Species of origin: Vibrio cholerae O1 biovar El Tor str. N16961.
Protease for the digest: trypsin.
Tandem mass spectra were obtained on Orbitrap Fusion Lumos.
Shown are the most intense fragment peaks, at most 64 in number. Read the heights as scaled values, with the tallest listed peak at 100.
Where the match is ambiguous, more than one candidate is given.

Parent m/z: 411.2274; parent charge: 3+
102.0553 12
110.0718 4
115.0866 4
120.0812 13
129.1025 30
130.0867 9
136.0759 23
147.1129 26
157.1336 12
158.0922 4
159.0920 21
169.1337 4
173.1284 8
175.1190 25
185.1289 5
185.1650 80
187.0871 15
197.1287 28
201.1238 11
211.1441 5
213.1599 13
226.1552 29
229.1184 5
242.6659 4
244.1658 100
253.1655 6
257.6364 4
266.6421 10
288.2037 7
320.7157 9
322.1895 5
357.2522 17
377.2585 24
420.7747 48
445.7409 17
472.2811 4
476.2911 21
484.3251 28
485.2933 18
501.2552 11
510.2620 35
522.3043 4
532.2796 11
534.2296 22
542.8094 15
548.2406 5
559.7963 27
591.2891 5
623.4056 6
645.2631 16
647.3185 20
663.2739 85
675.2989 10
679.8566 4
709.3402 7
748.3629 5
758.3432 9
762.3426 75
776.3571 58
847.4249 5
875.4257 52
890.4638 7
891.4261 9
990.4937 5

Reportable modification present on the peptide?
No, none.

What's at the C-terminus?
K, lysine.

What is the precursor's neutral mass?
The value is 1230.660 Da, the product of (m/z − 1.00728) and 3.

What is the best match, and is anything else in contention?
1. LVEFRDDLPK (prob. 99%)

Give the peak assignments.
147.1129: y1; 244.1658: y2; 357.2522: y3; 472.2811: y4; 445.7409: y7 2+; 510.2620: y8 2+; 559.7963: y9 2+; 213.1599: b2; 875.4257: b7; 129.1025: y1-H2O; 130.0867: y1-NH3; 226.1552: y2-H2O; 501.2552: y8-H2O 2+; 185.1650: a2; 534.2296: FRDD internal; 102.0553: E immonium; 120.0812: F immonium